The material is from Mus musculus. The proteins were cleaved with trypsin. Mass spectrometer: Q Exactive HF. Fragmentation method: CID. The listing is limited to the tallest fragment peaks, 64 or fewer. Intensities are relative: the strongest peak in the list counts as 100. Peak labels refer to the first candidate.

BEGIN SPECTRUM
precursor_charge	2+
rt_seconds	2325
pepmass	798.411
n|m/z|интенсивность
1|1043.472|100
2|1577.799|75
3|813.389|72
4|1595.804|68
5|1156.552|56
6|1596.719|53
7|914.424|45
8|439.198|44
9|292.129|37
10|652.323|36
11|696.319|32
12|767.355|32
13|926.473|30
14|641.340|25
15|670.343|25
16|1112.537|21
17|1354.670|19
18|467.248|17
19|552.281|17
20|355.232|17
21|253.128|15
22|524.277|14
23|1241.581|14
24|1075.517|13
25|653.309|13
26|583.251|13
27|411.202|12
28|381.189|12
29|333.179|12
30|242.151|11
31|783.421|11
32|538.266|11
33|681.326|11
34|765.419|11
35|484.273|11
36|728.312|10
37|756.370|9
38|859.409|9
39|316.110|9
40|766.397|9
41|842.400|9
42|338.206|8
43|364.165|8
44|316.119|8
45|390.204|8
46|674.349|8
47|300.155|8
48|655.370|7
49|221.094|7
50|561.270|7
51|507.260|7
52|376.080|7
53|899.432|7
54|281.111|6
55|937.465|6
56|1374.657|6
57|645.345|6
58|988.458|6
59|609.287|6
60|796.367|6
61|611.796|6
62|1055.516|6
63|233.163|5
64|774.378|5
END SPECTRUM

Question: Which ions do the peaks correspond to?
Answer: {"253.128": "y2", "381.189": "y3", "641.340": "y5", "756.370": "y6", "813.389": "y7", "926.473": "y8", "1055.516": "y9", "1112.537": "y10", "1241.581": "y11", "1354.670": "y12", "242.151": "b2", "355.232": "b3", "484.273": "b4", "670.343": "b6", "783.421": "b7", "364.165": "y3-NH3", "796.367": "y7-NH3", "338.206": "b3-NH3", "467.248": "b4-NH3", "524.277": "b5-NH3", "652.323": "b6-H2O", "653.309": "b6-NH3", "765.419": "b7-H2O", "766.397": "b7-NH3", "937.465": "b9-H2O", "1595.804": "precursor", "300.155": "internal LEG"}

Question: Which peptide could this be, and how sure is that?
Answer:
1. QLLEGEIGDFLQPH [0.99]

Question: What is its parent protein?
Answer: Trichohyalin-like protein 1 (Tchhl1, Q9D3P1), residues 36 to 49.

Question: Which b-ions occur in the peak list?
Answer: b2, b3, b4, b6 and b7.

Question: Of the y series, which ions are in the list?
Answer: y2, y3, y5, y6, y7, y8, y9, y10, y11 and y12.

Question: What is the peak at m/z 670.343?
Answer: Ion: b6. m/z: 670.343. Corresponds to the first 6 residues (QLLEGE), charge 1+.